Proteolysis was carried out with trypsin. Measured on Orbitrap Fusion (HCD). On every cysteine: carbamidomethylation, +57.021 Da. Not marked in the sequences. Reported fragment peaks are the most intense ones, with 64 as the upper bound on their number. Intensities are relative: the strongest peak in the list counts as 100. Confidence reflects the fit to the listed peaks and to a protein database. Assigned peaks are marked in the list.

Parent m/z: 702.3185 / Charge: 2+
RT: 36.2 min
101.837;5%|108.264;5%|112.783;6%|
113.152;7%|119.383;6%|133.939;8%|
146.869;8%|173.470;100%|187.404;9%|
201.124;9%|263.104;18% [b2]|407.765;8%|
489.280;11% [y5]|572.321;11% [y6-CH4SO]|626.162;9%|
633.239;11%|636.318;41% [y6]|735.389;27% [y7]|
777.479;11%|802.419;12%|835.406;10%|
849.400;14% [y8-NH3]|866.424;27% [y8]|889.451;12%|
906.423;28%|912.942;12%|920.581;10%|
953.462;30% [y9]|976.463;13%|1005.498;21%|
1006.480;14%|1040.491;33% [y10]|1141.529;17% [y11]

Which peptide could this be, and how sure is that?
FDTSSMVM[+15.9949]VTGGR (confidence 0.99)

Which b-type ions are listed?
b2.

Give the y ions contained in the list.
y5, y6, y7, y8, y9, y10 and y11.

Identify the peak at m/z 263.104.
At m/z 263.104: b2, corresponding to the first 2 residues (FD), charge 1+.